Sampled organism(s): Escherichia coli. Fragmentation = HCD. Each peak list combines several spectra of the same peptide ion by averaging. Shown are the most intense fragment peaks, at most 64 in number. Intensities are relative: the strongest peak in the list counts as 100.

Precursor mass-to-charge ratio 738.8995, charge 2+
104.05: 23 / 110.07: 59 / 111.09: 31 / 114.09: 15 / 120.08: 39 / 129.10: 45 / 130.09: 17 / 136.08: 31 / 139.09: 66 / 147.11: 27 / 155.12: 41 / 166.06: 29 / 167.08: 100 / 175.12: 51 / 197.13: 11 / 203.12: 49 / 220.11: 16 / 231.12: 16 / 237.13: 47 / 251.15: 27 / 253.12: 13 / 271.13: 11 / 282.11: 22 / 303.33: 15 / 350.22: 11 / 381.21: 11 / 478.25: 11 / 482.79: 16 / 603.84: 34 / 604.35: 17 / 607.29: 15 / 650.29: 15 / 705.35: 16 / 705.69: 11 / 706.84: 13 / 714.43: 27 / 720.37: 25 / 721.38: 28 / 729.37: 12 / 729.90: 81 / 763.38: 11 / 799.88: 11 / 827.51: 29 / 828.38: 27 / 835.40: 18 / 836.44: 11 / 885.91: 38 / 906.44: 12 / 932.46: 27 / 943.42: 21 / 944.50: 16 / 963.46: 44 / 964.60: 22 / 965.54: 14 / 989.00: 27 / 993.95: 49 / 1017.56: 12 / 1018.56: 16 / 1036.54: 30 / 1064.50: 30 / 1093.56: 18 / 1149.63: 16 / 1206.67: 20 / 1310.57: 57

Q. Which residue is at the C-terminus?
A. That is arginine (R).

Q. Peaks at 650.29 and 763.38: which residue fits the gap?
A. The gap is 113.09, which matches leucine or isoleucine (L/I), residue mass 113.08.

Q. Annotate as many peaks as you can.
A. 110.07 = immonium H, 114.09 = a1, 175.12 = y1, 253.12 = b2-H2O, 271.13 = b2, 482.79 = y8^2, 603.84 = y11^2, 604.35 = y11^2+i, 650.29 = b6, 714.43 = y6, 729.90 = parent-H2O^2, 763.38 = b7, 827.51 = y7, 1149.63 = y10, 1206.67 = y11

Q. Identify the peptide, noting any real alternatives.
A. [+27.9949]-IEGGQHLNVNVLR (very high)